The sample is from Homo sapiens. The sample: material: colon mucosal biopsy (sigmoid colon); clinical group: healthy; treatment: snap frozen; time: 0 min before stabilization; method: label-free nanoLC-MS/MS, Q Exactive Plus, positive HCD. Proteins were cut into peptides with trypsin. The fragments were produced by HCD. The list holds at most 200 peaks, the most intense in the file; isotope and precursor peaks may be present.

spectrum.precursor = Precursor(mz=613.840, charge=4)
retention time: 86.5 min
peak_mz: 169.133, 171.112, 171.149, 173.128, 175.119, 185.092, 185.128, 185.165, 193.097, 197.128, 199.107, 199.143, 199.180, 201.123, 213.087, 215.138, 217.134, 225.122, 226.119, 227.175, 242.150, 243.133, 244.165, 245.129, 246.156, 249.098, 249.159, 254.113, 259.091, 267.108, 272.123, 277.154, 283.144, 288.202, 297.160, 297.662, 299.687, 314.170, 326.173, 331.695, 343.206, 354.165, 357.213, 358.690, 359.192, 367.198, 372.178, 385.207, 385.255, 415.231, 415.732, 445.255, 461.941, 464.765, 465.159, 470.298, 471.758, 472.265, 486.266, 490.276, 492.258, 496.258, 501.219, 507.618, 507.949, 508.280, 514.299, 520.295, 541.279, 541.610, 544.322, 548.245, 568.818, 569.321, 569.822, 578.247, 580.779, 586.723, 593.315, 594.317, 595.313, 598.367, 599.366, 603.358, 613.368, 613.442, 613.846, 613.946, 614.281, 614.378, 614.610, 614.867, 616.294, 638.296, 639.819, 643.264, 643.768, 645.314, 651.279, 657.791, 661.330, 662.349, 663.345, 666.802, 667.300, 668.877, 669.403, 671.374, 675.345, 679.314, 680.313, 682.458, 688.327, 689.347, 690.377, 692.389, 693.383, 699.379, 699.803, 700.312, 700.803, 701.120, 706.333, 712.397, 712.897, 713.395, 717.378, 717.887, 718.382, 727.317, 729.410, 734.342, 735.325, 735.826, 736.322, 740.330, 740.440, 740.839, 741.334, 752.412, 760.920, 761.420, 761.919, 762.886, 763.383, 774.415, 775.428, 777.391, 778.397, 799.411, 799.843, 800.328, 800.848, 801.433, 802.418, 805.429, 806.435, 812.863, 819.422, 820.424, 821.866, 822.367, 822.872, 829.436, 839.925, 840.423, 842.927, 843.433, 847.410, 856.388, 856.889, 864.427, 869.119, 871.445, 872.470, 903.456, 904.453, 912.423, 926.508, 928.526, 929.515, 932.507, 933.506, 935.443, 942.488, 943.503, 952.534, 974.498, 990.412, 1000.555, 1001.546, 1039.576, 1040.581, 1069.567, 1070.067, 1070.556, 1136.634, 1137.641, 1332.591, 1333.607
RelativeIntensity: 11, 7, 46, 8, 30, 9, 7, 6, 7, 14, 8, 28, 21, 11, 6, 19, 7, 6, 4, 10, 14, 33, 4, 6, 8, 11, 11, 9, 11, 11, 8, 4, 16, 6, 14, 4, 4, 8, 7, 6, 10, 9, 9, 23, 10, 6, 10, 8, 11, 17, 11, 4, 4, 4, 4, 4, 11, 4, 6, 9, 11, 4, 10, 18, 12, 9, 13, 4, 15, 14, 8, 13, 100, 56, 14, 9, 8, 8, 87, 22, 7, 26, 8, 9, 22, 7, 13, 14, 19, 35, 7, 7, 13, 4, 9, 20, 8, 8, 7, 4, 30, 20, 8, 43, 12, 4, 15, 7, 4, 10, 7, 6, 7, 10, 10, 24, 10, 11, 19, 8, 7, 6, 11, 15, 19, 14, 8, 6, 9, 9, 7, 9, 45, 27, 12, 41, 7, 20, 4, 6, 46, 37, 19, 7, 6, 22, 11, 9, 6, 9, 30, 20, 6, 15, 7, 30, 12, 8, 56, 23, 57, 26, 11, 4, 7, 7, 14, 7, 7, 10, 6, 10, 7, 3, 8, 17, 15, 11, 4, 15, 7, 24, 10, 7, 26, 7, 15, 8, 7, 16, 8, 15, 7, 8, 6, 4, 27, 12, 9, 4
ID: IKLDGYELPSSLPPHLVPPSHR
Certainty: fairly confident
Modifications: none; Theoretical neutral mass: 2451.3274 Da; Matched intensity: 30%; Cleavages seen: 12 of 21; Taxon: Homo sapiens
Labelled peaks:
m/z 568.818: y10^2
m/z 593.315: y5
m/z 569.321: y10^2 13C
m/z 819.422: b7
m/z 760.920: y14^2
m/z 761.420: y14^2 13C
m/z 175.119: y1
m/z 1136.634: y10
m/z 692.389: y6
m/z 932.507: b8
m/z 820.424: b7 13C
m/z 594.317: y5 13C
m/z 712.897: y13^2 13C
m/z 761.919: y14^2 13C2
m/z 507.618: y14^3
m/z 1039.576: y9
m/z 712.397: y13^2
m/z 569.822: y10^2 13C2
m/z 297.160: y5^2
m/z 713.395: y13^2 13C2
m/z 1137.641: y10 13C
m/z 507.949: y14^3 13C
m/z 169.133: b3-H2O^2
m/z 933.506: b8 13C
m/z 690.377: b6
m/z 508.280: y14^3 13C2
m/z 254.113: int. PSS-H2O
m/z 357.213: int. KLD
m/z 544.322: int. PPHLV
m/z 385.207: int. LPSS
m/z 872.470: b16-NH3^2
m/z 272.123: int. PSS
m/z 1040.581: y9 13C
m/z 752.412: y14-NH3^2
m/z 668.877: y12^2
m/z 445.255: int. LPPH
m/z 520.295: y9^2
m/z 496.258: y4
m/z 465.159: int. DGYE
m/z 470.298: b4
m/z 297.662: y5^2 13C